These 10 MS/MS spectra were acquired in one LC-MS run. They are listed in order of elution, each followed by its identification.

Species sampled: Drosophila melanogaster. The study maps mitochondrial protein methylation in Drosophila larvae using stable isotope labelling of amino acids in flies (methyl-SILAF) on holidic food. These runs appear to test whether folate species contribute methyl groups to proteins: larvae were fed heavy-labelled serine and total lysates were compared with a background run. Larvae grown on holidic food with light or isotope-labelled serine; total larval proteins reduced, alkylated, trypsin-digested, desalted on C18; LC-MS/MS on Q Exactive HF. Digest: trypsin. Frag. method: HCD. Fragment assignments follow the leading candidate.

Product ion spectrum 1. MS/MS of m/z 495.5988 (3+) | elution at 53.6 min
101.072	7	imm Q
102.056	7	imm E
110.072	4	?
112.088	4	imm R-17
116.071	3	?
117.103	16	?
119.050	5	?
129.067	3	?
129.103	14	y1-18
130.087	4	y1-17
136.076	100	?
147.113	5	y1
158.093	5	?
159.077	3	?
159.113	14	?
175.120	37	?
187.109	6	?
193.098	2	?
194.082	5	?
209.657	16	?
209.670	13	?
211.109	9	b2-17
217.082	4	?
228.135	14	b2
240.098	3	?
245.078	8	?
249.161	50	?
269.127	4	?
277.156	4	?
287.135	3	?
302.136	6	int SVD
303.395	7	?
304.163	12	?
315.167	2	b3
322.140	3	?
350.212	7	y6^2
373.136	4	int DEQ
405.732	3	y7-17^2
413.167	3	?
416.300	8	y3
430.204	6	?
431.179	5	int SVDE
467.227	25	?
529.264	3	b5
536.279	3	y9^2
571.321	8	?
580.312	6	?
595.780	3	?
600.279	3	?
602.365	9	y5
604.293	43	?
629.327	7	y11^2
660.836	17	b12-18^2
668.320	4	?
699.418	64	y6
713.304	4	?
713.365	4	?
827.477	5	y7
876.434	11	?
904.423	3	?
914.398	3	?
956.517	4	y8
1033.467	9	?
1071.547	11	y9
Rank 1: VQSVDEQPGEIRK
Probability correct: 0.99

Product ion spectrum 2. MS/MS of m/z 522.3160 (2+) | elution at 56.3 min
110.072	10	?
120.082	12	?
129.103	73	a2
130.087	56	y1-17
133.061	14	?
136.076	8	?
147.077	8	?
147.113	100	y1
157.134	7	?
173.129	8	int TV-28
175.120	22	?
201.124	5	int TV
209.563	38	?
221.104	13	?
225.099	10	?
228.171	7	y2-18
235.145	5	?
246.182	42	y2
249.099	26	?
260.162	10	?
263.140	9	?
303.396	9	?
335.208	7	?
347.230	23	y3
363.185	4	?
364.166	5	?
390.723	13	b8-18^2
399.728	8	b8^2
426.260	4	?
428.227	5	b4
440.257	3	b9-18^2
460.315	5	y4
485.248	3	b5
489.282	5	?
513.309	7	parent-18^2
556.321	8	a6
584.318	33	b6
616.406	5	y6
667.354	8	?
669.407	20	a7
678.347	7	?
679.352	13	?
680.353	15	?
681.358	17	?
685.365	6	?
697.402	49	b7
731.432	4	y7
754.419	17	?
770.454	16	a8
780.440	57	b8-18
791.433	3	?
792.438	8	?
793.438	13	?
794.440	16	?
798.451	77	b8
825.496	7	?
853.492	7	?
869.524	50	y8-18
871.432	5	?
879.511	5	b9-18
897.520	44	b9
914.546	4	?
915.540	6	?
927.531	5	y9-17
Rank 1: VGRDGVITVK
Probability correct: 0.99

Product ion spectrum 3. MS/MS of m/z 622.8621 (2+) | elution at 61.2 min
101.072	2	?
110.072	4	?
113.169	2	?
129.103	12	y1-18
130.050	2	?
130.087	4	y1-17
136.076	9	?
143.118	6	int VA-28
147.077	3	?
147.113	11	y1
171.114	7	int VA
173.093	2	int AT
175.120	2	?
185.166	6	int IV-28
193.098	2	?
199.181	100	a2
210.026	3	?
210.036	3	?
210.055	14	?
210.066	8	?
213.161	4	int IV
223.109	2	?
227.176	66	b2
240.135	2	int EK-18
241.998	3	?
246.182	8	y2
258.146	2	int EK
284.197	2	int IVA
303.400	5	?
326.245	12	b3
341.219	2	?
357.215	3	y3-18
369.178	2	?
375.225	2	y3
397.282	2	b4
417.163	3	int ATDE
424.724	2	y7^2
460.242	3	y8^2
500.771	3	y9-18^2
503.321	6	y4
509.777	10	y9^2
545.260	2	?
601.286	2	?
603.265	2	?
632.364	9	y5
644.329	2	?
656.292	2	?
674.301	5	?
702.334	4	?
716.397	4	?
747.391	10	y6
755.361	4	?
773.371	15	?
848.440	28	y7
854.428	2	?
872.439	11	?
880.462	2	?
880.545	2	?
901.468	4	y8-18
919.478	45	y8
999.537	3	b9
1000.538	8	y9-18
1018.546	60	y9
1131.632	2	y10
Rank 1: LIVATDEKEVK
Probability correct: 0.99

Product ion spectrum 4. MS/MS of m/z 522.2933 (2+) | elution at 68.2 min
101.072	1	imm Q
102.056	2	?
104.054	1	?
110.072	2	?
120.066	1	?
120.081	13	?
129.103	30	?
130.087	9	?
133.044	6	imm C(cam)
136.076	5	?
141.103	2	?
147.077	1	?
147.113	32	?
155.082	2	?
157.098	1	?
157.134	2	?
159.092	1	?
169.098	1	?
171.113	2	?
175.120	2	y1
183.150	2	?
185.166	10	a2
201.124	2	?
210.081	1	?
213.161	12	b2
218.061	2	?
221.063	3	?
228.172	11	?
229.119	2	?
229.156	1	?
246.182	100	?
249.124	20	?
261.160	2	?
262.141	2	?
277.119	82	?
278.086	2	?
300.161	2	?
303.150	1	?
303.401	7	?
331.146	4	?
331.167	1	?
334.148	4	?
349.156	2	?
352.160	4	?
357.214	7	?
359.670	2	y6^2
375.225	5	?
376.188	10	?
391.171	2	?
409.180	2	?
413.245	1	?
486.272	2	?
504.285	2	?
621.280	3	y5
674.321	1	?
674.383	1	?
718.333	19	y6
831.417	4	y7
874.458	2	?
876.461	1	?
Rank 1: VLLPSQAC[+57.0215]R
Probability correct: 0.90

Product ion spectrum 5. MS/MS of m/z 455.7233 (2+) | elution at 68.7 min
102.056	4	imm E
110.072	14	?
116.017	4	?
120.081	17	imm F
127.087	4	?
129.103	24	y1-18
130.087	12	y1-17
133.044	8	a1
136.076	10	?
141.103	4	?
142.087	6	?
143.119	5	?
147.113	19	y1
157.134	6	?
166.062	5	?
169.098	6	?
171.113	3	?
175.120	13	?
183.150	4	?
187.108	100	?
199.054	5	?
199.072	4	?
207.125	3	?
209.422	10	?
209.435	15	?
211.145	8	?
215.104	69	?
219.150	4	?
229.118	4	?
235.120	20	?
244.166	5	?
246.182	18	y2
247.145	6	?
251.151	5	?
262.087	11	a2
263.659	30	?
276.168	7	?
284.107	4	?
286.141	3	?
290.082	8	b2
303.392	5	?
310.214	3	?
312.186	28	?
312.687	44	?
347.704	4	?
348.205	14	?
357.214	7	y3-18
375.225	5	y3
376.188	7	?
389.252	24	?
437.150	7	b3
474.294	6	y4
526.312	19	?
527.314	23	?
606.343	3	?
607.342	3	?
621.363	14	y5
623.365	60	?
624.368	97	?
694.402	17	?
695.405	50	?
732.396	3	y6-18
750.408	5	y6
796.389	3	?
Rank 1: C[+57.0215]EFVEVK
Probability correct: 0.90

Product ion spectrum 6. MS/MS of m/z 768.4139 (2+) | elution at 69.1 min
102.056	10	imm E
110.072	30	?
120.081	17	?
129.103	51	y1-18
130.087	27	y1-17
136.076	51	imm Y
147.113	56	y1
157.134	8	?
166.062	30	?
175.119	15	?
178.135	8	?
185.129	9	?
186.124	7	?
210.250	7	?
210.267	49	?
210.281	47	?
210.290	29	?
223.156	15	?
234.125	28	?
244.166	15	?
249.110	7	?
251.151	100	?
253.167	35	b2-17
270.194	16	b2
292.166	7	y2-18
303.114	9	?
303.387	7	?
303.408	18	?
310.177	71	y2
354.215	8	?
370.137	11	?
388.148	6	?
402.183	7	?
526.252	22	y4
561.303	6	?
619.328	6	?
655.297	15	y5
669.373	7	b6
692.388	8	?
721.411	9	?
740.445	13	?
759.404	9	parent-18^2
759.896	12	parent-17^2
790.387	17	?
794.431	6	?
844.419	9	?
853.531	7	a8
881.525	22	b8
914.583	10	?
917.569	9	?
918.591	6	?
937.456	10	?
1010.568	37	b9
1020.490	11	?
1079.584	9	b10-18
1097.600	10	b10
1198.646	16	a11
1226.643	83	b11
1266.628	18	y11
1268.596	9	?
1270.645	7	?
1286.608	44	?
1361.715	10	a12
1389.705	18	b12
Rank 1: LRPNSTVIESEYK
Probability correct: 0.99

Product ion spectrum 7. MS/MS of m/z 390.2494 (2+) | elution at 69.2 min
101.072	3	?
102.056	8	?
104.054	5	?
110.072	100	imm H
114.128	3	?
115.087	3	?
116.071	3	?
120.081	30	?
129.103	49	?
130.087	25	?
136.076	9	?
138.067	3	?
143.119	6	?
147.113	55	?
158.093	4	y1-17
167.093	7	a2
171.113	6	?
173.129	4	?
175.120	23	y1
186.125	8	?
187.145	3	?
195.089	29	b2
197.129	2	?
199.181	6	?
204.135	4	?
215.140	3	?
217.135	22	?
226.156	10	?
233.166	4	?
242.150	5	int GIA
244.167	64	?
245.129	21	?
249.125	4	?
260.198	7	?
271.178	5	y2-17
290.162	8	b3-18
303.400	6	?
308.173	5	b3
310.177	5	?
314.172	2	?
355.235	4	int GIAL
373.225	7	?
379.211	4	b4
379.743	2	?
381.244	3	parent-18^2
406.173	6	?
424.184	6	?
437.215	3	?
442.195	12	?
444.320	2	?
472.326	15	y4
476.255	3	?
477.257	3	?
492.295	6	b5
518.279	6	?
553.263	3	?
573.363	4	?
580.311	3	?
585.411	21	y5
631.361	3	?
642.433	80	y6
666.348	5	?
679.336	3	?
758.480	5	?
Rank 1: HGIALLR
Probability correct: 0.99

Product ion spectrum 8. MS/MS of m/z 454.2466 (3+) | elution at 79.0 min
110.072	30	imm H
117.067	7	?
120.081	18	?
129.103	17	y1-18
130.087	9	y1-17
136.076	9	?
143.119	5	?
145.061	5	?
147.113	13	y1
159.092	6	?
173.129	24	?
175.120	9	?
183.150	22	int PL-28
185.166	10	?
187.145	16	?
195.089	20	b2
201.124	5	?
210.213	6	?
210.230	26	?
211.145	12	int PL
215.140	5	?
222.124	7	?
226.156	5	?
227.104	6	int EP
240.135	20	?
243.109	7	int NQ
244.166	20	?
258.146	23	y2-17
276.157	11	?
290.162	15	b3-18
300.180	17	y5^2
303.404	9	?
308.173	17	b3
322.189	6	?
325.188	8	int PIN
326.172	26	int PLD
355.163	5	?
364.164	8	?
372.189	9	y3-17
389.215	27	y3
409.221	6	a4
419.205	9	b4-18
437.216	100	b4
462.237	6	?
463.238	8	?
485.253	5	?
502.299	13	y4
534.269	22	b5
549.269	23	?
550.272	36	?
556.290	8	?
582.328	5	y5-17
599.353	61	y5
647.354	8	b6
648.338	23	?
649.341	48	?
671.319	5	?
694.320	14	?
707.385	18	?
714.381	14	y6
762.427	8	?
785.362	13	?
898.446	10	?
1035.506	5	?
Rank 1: HGLEPLDPINQK
Probability correct: 0.99

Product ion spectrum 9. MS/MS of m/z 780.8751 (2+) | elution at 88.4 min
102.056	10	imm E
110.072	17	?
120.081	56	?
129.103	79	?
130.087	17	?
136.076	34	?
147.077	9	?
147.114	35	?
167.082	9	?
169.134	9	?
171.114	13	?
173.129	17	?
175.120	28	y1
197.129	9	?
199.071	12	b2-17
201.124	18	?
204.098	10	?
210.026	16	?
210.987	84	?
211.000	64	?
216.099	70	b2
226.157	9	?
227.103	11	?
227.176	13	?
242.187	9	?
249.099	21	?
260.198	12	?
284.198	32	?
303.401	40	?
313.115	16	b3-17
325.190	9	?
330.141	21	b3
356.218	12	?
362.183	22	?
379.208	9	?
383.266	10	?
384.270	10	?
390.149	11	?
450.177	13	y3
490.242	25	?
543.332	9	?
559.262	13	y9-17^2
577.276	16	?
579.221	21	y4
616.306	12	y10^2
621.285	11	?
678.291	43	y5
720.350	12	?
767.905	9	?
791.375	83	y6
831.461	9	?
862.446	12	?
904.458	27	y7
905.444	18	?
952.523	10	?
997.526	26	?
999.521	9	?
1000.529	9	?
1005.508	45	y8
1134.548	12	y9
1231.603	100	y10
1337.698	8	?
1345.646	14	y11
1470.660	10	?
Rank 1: TNNPETILVEC[+57.0215]DR
Probability correct: 0.99

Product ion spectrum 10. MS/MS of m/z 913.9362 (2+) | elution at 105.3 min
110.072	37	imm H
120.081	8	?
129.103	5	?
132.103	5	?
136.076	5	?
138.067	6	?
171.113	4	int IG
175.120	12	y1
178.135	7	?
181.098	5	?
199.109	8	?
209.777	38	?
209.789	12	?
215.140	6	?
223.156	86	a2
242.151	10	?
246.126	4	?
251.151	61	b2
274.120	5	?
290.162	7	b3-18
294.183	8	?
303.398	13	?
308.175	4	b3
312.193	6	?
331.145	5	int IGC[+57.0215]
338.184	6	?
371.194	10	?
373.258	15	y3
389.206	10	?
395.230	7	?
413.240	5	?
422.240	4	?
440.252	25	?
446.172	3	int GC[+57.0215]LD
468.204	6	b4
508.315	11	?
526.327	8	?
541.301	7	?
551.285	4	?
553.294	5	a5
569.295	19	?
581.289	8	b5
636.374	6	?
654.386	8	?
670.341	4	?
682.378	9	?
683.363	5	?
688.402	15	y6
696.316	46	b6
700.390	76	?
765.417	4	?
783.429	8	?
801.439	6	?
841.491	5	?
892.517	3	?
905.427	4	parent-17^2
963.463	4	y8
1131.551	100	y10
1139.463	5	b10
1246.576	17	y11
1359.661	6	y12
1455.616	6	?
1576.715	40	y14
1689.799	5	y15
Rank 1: HIGC[+57.0215]LDPAC[+57.0215]DLSDVVR
Probability correct: 0.99